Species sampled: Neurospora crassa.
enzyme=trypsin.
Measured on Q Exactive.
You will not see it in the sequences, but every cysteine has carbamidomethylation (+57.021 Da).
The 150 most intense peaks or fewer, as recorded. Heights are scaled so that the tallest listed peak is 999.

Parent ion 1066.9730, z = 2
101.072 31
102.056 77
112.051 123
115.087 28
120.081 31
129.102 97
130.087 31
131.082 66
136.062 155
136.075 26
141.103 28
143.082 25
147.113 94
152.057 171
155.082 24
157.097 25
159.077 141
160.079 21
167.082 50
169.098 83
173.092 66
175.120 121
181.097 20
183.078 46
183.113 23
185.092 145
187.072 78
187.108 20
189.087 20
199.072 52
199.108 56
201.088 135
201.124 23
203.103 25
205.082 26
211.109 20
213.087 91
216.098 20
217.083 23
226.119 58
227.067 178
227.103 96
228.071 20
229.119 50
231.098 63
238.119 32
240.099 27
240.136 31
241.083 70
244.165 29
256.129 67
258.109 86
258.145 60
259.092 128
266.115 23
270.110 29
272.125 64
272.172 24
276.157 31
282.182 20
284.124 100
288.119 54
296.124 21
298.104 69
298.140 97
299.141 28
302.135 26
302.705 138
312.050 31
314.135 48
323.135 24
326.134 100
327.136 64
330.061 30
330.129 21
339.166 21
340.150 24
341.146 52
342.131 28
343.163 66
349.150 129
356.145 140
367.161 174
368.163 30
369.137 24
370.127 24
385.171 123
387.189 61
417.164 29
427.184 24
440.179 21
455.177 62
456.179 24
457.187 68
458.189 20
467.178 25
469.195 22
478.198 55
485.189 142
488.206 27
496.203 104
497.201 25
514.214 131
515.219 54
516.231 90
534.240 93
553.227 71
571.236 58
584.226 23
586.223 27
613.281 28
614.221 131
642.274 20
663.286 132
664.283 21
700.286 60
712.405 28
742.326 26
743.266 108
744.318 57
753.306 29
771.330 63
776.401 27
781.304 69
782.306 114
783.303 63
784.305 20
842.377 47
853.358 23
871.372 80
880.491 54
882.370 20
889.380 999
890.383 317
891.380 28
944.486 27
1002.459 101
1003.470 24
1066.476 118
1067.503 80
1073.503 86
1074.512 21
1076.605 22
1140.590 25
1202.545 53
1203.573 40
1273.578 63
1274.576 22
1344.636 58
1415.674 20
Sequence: EATTEGEAAAEAIPEEEEEK, high, 99%
Mods: none; Chemical formula: C87H137N21O41; Precursor error: +1.6 ppm; Matched intensity: 42%; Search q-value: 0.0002; Taxon: Neurospora crassa
Assignments: 147.113: y1, 276.157: y2, 534.240: y4, 663.286: y5, 889.380: y7, 1002.459: y8, 1073.503: y9, 1202.545: y10, 1273.578: y11, 1344.636: y12, 1415.674: y13, 201.088: b2, 302.135: b3, 129.102: y1-H2O, 130.087: y1-NH3, 258.145: y2-H2O, 387.189: y3-H2O, 516.231: y4-H2O, 871.372: y7-H2O, 183.078: b2-H2O, 284.124: b3-H2O, 385.171: b4-H2O, 514.214: b5-H2O, 571.236: b6-H2O, 700.286: b7-H2O, 771.330: b8-H2O, 102.056: a1, 173.092: a2, 240.099: int(GEA-H2O), 258.109: int(GEA), 270.110: int(TEG-H2O), 272.125: int(EAA), 282.182: int(AIP), 288.119: int(TEG), 343.163: int(EAAA), 356.145: int(PEE), 417.164: int(TEGE), 485.189: int(PEEE), 515.219: b5-H2O isotope, 890.383: y7 isotope, 891.380: y7 2nd isotope, 1003.470: y8 isotope, 1074.512: y9 isotope, 1274.576: y11 isotope